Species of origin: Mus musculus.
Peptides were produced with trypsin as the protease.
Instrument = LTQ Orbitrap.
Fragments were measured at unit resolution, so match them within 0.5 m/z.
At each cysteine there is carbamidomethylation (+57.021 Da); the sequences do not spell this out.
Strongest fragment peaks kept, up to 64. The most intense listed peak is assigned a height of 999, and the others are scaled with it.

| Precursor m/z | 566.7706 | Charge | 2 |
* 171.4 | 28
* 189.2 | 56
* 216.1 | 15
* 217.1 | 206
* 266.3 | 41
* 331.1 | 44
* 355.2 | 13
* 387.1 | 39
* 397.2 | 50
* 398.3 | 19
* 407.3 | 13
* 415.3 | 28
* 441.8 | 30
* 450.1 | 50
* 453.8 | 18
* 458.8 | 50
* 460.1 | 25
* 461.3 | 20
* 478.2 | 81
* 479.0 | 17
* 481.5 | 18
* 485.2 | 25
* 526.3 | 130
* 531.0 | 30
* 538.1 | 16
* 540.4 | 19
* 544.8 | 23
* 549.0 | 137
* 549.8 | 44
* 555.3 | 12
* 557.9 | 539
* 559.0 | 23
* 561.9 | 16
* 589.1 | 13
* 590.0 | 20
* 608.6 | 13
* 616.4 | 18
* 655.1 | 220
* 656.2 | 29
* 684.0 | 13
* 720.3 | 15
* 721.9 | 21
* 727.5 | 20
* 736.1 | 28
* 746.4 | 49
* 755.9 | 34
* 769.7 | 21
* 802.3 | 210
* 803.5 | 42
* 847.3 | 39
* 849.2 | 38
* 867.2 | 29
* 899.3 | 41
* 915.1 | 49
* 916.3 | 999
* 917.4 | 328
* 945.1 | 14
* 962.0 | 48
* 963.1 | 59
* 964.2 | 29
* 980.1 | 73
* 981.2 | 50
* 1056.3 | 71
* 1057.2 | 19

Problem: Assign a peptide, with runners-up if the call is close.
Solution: SENFEEMLK[+6.0201]
How sure: 99%
Not ruled out: none

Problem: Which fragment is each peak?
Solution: 916.3 is y7+; 557.9 is precursor-H2O++; 917.4 is y7+ iso1; 655.1 is y5+; 802.3 is y6+; 217.1 is b2+; 526.3 is y4+; 478.2 is b4+; 397.2 is y3+; 458.8 is y7++; 331.1 is b3+; 803.5 is y6+ iso1; 266.3 is y2+; 899.3 is y7-NH3+; 849.2 is b7-H2O+; 656.2 is y5+ iso1; 867.2 is b7+; 736.1 is b6+; 460.1 is b4-H2O+; 398.3 is y3+ iso1; 479.0 is b4+ iso1

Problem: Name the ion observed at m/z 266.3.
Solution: m/z 266.3 is due to y2+, that is, the last 2 residues (LK), charge 1+.